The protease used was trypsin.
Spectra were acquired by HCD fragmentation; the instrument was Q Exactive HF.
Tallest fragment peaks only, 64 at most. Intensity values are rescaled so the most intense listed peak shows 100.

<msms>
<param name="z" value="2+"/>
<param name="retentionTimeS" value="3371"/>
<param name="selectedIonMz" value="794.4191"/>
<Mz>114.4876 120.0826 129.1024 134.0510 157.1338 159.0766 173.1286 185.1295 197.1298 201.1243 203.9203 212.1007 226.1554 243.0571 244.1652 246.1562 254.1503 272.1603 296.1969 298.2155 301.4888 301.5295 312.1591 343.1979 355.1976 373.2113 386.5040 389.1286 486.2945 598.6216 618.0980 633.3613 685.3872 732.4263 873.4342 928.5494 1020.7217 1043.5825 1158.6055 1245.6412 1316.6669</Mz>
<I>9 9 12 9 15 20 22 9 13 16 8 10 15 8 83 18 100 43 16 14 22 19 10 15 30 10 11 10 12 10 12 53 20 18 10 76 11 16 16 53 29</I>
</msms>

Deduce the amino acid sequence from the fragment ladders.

The precursor ion at m/z 794.4191 carries charge 2+, so its neutral mass is 1586.824 Da.

Reading the y ions from the C-terminus, with water plus a proton (19.018) as the start:
y2 244.1652: +225.1474 = tentatively K + P, order unknown
y3 373.2113: +129.0461 = E
y4 486.2945: +113.0832 = L/I
y5 633.3613: +147.0668 = F
y6 732.4263: +99.0650 = V
y8 928.5494: +196.1231 = tentatively P + V, order unknown
y9 1043.5825: +115.0331 = D
y10 1158.6055: +115.0230 = D
y11 1245.6412: +87.0357 = S
y12 1316.6669: +71.0257 = A
Interval from the last y ion to the full peptide (MH+): 271.16 = a gap, left open

b series read N-terminus first; origin at a proton (1.007):
b2 159.0766: +158.0693 = tentatively A + S, or G + T, order unknown
b3 272.1603: +113.0837 = L/I
b4 343.1979: +71.0376 = A

Combined: [gap 158.0693]LASDD[gap 196.1231]VFLE[gap 225.1474]. These steps give only the mass of each gap. I and L are not distinguished.

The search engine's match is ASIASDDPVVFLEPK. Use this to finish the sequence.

158.0693 Da is AS, whose residues add up to 158.069.
196.1231 Da is PV, whose residues add up to 196.121.
225.1474 Da is PK, whose residues add up to 225.148.
Whole peptide: calculated 1586.819 Da, measured 1586.824.

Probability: 0.99
Annotation:
ion	m/z
Imm-F	120.0826
y1-H2O+	129.1024
int. IA-CO	157.1338
b2+	159.0766
int. SI-CO	173.1286
int. IA	185.1295
int. PV	197.1298
int. SI	201.1243
y2-H2O+	226.1554
y2+	244.1652
b3-H2O+	254.1503
b3+	272.1603
int. PVV	296.1969
b4+	343.1979
y3-H2O+	355.1976
y3+	373.2113
int. ASDD	389.1286
y4+	486.2945
y5+	633.3613
y6+	732.4263
y8+	928.5494
y9+	1043.5825
y10+	1158.6055
y11+	1245.6412
y12+	1316.6669